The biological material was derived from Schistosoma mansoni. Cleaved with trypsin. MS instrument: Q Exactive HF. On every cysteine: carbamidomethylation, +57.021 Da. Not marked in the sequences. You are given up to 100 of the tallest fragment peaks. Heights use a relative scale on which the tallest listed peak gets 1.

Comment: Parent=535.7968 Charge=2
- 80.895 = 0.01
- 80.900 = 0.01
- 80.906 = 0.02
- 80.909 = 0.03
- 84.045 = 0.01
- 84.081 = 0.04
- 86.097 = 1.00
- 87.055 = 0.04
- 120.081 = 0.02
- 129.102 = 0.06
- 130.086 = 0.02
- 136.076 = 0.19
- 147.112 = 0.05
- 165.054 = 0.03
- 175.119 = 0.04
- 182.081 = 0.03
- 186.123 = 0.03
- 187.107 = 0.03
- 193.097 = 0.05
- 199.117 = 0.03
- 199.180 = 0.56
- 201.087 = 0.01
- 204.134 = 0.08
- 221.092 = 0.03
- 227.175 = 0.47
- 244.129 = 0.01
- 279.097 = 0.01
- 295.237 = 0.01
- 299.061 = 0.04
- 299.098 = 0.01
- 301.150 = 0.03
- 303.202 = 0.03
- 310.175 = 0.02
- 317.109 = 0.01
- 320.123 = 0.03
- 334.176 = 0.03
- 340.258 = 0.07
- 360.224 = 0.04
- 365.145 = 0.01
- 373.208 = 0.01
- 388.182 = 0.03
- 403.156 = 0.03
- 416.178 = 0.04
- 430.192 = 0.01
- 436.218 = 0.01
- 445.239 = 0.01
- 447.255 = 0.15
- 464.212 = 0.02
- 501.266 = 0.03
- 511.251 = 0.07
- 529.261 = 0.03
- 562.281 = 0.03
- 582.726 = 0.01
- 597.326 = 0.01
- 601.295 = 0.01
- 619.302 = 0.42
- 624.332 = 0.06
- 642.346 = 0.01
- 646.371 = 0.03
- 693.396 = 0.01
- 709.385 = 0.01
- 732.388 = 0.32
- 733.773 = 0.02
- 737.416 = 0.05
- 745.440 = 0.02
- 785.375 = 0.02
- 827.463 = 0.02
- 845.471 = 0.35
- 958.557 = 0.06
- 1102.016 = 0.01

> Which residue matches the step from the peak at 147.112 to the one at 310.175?
Observed 163.063, residue mass 163.063, matched to tyrosine (Y).

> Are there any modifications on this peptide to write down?
No, none to report.

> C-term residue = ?
Residue: lysine (K).

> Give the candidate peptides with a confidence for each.
GYILLGGSYK
Estimated confidence: 0.99
Could also be: -

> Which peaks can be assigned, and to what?
147.112: y1, 310.175: y2, 511.251: y5, 624.332: y6, 737.416: y7, 221.092: b2, 334.176: b3, 447.255: b4, 129.102: y1-H2O, 130.086: y1-NH3, 436.218: y4-H2O, 193.097: a2, 340.258: int ILL, 365.145: int GGSY, 84.081: imm K-NH3, 86.097: imm L/I, 136.076: imm Y

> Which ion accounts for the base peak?
Assignment for m/z 86.097: imm L/I, i.e. the immonium ion of leucine or isoleucine.

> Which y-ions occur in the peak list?
y1, y2, y5, y6 and y7.